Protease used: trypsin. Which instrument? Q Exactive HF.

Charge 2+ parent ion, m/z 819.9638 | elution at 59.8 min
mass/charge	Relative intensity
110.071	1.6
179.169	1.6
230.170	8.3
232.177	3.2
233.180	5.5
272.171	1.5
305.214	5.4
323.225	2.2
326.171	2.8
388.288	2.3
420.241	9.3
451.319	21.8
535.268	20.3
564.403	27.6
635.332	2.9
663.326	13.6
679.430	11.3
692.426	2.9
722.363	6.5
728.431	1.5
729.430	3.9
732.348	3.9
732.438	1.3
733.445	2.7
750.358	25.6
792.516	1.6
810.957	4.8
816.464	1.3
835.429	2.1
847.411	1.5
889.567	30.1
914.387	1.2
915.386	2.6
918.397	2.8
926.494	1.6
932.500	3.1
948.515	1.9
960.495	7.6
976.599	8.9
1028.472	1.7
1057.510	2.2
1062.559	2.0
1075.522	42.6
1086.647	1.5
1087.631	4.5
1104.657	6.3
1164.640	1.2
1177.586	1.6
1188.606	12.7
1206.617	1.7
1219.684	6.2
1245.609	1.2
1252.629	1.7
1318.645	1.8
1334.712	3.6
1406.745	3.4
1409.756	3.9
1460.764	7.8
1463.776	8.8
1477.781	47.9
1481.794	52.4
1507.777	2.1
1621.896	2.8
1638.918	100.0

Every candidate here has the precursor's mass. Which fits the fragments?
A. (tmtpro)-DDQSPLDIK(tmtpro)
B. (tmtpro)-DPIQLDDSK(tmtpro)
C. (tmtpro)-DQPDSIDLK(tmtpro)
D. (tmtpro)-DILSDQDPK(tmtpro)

(tmtpro)-DDQSPLDIK(tmtpro), candidate A. Count the b and y ions that match: 16 for A, 4 for B, 10 for C and 5 for D.

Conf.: 0.99
Annotated peaks: whole tag 305.214; internal PLD 326.171; b1 420.241; y1 451.319; b2 535.268; y2 564.403; a3 635.332; b3 663.326; y3 679.430; a4 722.363; b4-18 732.348; b4 750.358; y4 792.516; precursor-18^2 810.957; b5 847.411; y5 889.567; a6 932.500; b6 960.495; y6 976.599; b7-18 1057.510; b7 1075.522; y7-18 1086.647; y7-17 1087.631; y7 1104.657; b8 1188.606; y8 1219.684; precursor 1638.918